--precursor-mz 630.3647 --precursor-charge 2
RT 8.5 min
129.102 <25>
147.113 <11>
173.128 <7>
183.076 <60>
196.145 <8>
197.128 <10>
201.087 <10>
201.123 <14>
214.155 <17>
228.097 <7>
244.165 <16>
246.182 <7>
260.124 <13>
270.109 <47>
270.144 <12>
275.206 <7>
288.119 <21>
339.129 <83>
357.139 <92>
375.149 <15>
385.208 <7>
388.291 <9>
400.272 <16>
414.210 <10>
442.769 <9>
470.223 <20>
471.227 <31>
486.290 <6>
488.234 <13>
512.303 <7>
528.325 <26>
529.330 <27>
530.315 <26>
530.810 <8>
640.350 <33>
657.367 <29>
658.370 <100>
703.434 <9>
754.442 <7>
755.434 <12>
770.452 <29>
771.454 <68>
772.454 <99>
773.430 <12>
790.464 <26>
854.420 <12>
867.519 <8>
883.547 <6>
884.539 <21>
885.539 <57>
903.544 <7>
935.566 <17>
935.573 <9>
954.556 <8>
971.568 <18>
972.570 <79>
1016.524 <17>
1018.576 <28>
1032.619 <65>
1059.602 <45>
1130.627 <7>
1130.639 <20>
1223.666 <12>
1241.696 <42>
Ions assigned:
- 147.113: y1 +K
- 275.206: y2 +K
- 388.291: y3 +L
- 703.434: y6 +TVD
- 790.464: y7 +S
- 903.544: y8 +L
- 1018.576: y9 +D
- 129.102: y1-H2O
- 486.290: y4-NH3
- 772.454: y7-H2O
- 773.430: y7-NH3
- 885.539: y8-H2O
- 854.420: b8-H2O
- 214.155: a2
Potential peptides:
#1 QIDLSTVDLKK (99%)
Modifications: none
Monoisotopic mass: 1258.7133 Da
Explained intensity: 20%
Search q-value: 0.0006
Residues whose order the peaks leave open: Q1-I2, T6-D8

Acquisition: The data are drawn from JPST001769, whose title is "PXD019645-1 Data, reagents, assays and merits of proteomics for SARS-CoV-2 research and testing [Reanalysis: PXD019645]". The sample was digested using trypsin. The instrument in this experiment was Orbitrap Fusion Lumos.